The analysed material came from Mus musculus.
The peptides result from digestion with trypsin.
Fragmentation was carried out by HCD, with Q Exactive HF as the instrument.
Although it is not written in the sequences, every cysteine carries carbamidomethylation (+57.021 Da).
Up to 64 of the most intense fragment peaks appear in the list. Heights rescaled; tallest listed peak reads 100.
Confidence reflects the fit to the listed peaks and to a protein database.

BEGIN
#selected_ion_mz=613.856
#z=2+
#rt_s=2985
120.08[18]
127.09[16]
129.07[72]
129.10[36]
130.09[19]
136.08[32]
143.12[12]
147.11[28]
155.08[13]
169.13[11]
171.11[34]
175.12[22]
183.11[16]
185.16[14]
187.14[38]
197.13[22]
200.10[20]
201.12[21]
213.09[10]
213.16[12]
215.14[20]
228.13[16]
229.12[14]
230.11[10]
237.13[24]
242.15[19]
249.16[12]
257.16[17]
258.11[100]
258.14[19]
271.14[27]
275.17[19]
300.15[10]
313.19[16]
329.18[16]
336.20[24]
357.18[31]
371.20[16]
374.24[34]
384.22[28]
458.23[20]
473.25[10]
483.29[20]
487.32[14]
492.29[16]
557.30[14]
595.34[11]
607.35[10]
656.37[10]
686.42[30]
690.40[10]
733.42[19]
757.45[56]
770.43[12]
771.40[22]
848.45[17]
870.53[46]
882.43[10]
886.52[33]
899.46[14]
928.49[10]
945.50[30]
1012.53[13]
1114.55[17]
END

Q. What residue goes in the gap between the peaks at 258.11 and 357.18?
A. The residue mass of valine (V) is 99.07, which matches the gap of 99.07.

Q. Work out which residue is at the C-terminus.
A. Lysine, K.

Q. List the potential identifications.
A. GAEVLAAQIVQK - almost certain, 99%

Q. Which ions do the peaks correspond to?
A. y1 (147.11), y2 (275.17), y3 (374.24), y4 (487.32), y6 (686.42), y7 (757.45), y8 (870.53), b2 (129.07), b3 (258.11), b4 (357.18), y1-H2O (129.10), y1-NH3 (130.09), y2-H2O (257.16), y2-NH3 (258.14), a3 (230.11), a4 (329.18), internal-AAQ (271.14), internal-AEV (300.15), internal-AQI (313.19), internal-LAAQ (384.22)

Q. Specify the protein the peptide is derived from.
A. Protein TASOR 2 (Tasor2, Q5DTT3), residues 399 to 410.